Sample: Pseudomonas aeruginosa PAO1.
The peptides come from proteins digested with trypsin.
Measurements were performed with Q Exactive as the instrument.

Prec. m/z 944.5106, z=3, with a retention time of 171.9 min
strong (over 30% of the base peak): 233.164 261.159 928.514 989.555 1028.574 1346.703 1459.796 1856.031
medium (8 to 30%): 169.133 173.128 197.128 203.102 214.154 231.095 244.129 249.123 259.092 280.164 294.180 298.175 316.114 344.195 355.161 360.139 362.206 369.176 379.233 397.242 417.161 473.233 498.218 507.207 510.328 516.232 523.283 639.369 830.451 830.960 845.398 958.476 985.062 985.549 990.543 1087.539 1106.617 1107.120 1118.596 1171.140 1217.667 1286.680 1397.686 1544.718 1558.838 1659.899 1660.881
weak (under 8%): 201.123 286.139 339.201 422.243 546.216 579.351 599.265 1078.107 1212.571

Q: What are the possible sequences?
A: IFTEEGVSIPVTVIEVEPNRVTQFK
Estimated probability: 99%

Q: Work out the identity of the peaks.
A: {"y2": 294.180, "y3": 422.243, "y4": 523.283, "y8": 989.555, "y9": 1118.596, "y10": 1217.667, "y11": 1346.703, "y12": 1459.796, "y13": 1558.838, "y14": 1659.899, "y14(2+)": 830.451, "y16": 1856.031, "y16(2+)": 928.514, "y17(2+)": 985.062, "y18(2+)": 1028.574, "y19(2+)": 1078.107, "y20(2+)": 1106.617, "y21(2+)": 1171.140, "b2": 261.159, "b3": 362.206, "b3-H2O": 344.195, "b4-H2O": 473.233, "b8-H2O": 845.398, "b9-H2O": 958.476, "a2": 233.164, "PV-CO internal": 169.133, "SI-CO internal": 173.128, "PV internal": 197.128, "SI internal": 201.123, "TE-CO internal": 203.102, "TE internal": 231.095, "GVS internal": 244.129, "FT internal": 249.123, "EE internal": 259.092, "SIP-H2O internal": 280.164, "EGV internal": 286.139, "SIP internal": 298.175, "EEG internal": 316.114, "TEE internal": 360.139, "VSIP internal": 397.242, "TEEG internal": 417.161, "FTEE internal": 507.207, "PVTVI internal": 510.328, "PVTVIE internal": 639.369, "y14(2+)+i": 830.960, "y20(2+)+i": 1107.120}

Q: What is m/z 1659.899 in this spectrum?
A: The peak at m/z 1659.899 is assigned to y14, which represents the last 14 residues (TVIEVEPNRVTQFK), charge 1+.